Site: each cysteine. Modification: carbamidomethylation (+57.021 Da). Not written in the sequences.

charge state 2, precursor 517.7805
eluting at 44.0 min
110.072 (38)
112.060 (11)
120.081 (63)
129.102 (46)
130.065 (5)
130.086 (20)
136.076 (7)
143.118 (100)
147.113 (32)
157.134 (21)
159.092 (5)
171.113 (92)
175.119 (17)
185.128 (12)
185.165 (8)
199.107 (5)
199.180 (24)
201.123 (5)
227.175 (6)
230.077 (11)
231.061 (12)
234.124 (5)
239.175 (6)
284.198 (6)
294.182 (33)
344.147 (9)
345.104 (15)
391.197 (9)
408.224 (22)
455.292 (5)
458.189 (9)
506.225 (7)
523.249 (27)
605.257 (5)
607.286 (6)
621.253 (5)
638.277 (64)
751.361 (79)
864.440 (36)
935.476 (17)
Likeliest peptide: VALLDDNFK, secure
PTMs: none
Calculated mass: 1033.5444 Da
Precursor mass error: +2.0 ppm
Share of listed intensity explained: 86%
Backbone bonds with an ion: 8 of 8
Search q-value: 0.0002
Observed mass: 1033.546 Da
Peak labels: 147.113 is y1; 294.182 is y2; 408.224 is y3; 523.249 is y4; 638.277 is y5; 751.361 is y6; 864.440 is y7; 935.476 is y8; 171.113 is b2; 284.198 is b3; 129.102 is y1-H2O; 130.086 is y1-NH3; 391.197 is y3-NH3; 506.225 is y4-NH3; 621.253 is y5-NH3; 143.118 is a2; 157.134 is int(AL-CO); 185.128 is int(AL); 199.180 is int(LL-CO); 227.175 is int(LL); 230.077 is int(DN); 231.061 is int(DD); 344.147 is int(LDD); 345.104 is int(DDN); 458.189 is int(LDDN); 120.081 is F immonium

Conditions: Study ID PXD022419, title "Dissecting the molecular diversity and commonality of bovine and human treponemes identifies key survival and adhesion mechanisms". Conditions of this sample: organism: Treponema pedis; material: cell pellet. The protein sample was treated with trypsin for digestion. MS/MS acquired on Q Exactive.